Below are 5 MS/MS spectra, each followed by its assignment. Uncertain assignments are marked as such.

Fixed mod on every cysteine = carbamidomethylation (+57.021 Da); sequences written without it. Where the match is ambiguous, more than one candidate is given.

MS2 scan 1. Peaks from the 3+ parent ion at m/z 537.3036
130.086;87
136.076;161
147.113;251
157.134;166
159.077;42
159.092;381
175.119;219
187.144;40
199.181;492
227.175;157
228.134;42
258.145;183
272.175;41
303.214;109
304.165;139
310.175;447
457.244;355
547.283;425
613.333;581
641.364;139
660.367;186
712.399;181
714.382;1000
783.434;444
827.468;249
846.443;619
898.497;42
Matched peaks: {"y1": 175.119, "b2": 228.134, "y4": 457.244, "y7": 712.399, "b7": 783.434}
Putative peptide: QVQLVQSGGGVVQPGR via the M+1 peak
Estimated probability: 0.35
Not ruled out: KQKLGPSLDQSVGPR (confidence 0.05)
More than one peptide fits the precursor and some of the fragments.

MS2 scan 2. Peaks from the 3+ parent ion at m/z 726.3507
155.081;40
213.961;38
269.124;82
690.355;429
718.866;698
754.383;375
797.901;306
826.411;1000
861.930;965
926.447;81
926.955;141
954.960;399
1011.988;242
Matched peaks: {"b2": 155.081, "b3": 269.124, "y14^2": 690.355, "y15^2": 718.866, "y16^2": 754.383, "y17^2": 797.901, "y18^2": 826.411, "y19^2": 861.930, "y20^2": 926.447, "y20^2 iso1": 926.955, "y21^2": 954.960, "y22^2": 1011.988}
Putative peptide: GPNGEAGSAGPP(ox)GPP(ox)GLRGSP(ox)GSR
Estimated probability: 0.30

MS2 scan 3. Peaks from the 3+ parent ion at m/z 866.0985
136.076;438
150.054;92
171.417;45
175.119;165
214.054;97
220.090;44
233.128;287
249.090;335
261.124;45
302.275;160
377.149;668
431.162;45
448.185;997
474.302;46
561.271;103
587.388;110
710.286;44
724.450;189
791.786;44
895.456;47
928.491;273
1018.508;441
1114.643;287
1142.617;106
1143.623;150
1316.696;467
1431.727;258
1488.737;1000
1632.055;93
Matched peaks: {"imm. Y": 136.076, "y1": 175.119, "internal PY-CO": 233.128, "b2": 249.090, "internal PY": 261.124, "b3": 377.149, "b4-NH3": 431.162, "b4": 448.185, "y4": 474.302, "b5": 561.271, "y5": 587.388, "y6": 724.450, "y18^2": 1018.508, "y9": 1114.643, "y11": 1316.696, "y12": 1431.727, "y13": 1488.737}
Putative peptide: TM(ox)QALPYSTVGN(deam)SN(deam)NYLHLSVLR
Estimated probability: 0.95
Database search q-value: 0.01
Protein's organism: Homo sapiens
Order taken from the database: T1-M2, P6-V10, S13-N14, N15-L17, S20-L22

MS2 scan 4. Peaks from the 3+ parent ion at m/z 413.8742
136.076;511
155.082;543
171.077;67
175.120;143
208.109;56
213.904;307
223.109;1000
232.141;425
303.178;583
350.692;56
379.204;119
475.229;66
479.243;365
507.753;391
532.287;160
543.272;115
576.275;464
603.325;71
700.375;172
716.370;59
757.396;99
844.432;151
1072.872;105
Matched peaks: {"b2": 155.082, "internal GP(ox)": 171.077, "y1": 175.120, "b3-H2O": 208.109, "y2": 232.141, "y7^2": 350.692, "y8^2": 379.204, "y10^2": 479.243, "y11^2": 507.753, "y5": 532.287, "y12^2": 543.272, "y6": 603.325, "y7": 700.375, "y8": 757.396, "y9": 844.432}
Putative peptide: GPAGP(ox)SGPAGKDGR
Estimated probability: 0.90
Protein's organism: Homo sapiens
Order taken from the database: G1-P2, G10-D12

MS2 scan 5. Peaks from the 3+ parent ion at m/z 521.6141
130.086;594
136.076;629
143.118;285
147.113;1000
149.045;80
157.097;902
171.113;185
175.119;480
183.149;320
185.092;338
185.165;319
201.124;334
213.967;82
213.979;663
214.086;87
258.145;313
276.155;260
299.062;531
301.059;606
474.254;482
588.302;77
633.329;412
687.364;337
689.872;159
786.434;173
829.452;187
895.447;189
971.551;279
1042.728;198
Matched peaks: {"y1-NH3": 130.086, "y1": 147.113, "a2": 157.097, "b2": 185.092, "y2-H2O": 258.145, "y2": 276.155, "y4": 474.254, "y5": 588.302, "y11^2": 633.329, "y6": 687.364, "y12^2": 689.872, "y7": 786.434, "y9": 971.551}
Putative peptide: SPLFM(ox)GKVVNPTQ(deam)K
Estimated probability: 0.98
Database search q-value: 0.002
Protein's organism: Homo sapiens
Order taken from the database: S1-P2, F4-M5, G6-K7, P11-T12

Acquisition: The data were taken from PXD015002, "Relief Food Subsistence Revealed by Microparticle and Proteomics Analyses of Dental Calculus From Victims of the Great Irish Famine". Sample source (organism): Homo sapiens. Proteomic and microparticle analysis of archaeological dental calculus from famine victims buried at a nineteenth-century workhouse, aimed at reconstructing diet variability. Dietary proteins (e.g. milk, egg) were identified in calculus from individual skeletons, with extraction and injection blanks run to monitor contamination. Proteins were subjected to digestion with trypsin. Spectrometer: Q Exactive.